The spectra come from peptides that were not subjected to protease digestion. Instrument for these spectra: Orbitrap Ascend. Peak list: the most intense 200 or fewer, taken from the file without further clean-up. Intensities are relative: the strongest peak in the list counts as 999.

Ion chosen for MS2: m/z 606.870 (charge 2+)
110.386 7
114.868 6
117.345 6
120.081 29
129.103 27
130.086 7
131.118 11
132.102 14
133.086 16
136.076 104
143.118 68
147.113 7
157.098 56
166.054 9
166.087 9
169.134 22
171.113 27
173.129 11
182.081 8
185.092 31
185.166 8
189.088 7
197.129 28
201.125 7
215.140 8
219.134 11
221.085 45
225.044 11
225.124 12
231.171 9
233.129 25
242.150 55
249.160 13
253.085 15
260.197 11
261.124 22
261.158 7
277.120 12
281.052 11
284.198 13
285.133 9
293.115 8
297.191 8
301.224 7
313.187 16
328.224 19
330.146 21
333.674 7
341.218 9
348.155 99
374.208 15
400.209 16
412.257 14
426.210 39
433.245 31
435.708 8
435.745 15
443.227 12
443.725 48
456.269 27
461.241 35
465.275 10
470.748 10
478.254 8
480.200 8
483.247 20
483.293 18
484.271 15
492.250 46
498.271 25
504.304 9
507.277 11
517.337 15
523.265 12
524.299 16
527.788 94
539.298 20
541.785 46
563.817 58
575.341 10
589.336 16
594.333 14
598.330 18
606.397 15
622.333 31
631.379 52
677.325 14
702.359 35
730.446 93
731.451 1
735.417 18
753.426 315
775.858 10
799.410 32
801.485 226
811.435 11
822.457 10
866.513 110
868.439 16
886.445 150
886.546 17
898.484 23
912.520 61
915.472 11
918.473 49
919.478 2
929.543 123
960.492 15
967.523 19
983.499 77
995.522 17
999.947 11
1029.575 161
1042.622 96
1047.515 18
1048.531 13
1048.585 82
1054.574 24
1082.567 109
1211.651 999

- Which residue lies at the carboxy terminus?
  Lysine, K.

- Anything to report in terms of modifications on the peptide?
  The answer is no.

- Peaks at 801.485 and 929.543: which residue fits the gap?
  The distance between the peaks is 128.058, which fits the residue mass of glutamine (Q), 128.059.

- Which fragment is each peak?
  y1 +K 147.113
y2 +L 260.197
y5 +SGL 517.337
y6 +N 631.379
y7 +V 730.446
y8 +A 801.485
y9 +Q 929.543
y9^2 465.275
y10 +L 1042.622
b2 +AV 171.113
b3 +L 284.198
b4 +Q 412.257
b5 +A 483.293
y1-18 129.103
y1-17 130.086
y9-17 912.520
y9-18^2 456.269
a2 143.118
y7 M+1 731.451

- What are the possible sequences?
  AVLQAVNSGLLK (very high, 99%)
Another precursor seems to contribute: SPYLPRGDPVL (2+, m/z 607.33): y1 132.102, b2 185.092, y2 231.171, y3 328.224, b3 348.155, b4 461.241, y7 753.426, y8 866.513, b8 886.445, b9 983.499, y9 1029.575, b10 1082.567